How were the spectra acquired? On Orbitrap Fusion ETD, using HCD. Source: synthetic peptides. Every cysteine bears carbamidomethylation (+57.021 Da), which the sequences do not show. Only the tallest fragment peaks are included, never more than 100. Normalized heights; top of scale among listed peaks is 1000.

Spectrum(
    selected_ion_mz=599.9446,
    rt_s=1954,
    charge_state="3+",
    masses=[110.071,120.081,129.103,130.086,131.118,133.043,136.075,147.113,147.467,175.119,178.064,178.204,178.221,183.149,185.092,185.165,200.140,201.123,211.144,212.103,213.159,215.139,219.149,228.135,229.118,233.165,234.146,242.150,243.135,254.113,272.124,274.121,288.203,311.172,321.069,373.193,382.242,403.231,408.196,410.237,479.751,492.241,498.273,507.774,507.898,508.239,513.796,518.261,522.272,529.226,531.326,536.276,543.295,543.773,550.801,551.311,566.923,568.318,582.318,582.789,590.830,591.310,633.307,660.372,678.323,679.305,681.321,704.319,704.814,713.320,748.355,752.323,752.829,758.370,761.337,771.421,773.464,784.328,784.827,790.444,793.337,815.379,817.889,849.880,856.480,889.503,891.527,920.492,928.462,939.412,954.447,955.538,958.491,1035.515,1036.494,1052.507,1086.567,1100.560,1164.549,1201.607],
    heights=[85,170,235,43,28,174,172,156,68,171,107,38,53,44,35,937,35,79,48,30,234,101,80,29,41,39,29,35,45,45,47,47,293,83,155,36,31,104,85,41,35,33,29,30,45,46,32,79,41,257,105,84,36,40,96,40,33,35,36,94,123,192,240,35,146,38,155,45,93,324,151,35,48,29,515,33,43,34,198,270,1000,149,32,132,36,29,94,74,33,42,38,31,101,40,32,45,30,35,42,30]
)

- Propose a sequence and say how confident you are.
  VICCTEDM[+15.9949]LEKDLR
How sure: confident, 99%

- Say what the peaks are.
  175.119 (y1) | 288.203 (y2) | 403.231 (y3) | 531.326 (y4) | 660.372 (y5) | 920.492 (y7) | 1035.515 (y8) | 518.261 (y8^2) | 1164.549 (y9) | 582.789 (y9^2) | 633.307 (y10^2) | 713.320 (y11^2) | 793.337 (y12^2) | 529.226 (y12^3) | 849.880 (y13^2) | 566.923 (y13^3) | 213.159 (b2) | 373.193 (b3) | 856.480 (y7-CH4SO) | 1100.560 (y9-CH4SO) | 1201.607 (y10-CH4SO) | 681.321 (y11-CH4SO^2) | 704.319 (y11-H2O^2) | 704.814 (y11-NH3^2) | 761.337 (y12-CH4SO^2) | 784.328 (y12-H2O^2) | 784.827 (y12-NH3^2) | 817.889 (y13-CH4SO^2) | 185.165 (a2) | 201.123 (internal DL-CO) | 215.139 (internal LE-CO) | 229.118 (internal DL) | 243.135 (internal LE) | 274.121 (internal IC) | 321.069 (internal CC) | 133.043 (imm C(cam))